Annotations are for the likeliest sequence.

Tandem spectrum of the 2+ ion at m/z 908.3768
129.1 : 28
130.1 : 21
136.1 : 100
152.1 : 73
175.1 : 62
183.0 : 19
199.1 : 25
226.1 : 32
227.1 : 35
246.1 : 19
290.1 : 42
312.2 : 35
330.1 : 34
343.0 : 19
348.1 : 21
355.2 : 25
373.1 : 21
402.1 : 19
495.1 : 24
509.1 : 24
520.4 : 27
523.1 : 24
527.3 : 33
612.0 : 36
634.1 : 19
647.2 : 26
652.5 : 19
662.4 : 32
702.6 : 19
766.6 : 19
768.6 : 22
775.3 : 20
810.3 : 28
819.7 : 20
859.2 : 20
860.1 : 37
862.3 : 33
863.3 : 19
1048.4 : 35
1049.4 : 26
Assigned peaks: 175.1 (y1 +R), 290.1 (y2 +D), 662.4 (y6), 775.3 (y7 +L), 862.3 (y8 +S), 1048.4 (y9 +W), 373.1 (b3 +KDE), 226.1 (b2-H2O), 227.1 (b2-NH3), 355.2 (b3-H2O), 863.3 (y8 M+1), 1049.4 (y9 M+1)
Call: KDELS[Phospho]DWSLAGEDDR
Match probability: 0.99
Error: +1.7 ppm
Cleavages seen: 7 of 14
Protein's organism: Mus musculus
Order not fixed by the main ion series: K1-E3, L4-D6, A10-D13

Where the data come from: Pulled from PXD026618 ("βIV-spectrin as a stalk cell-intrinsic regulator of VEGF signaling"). Derived from Mus musculus. Recorded for this sample: material: endothelial cells; extract: phosphopeptide enrichment, TiO2. Spectra were acquired on Orbitrap Fusion Lumos. Fragment m/z values are accurate only to about 0.5.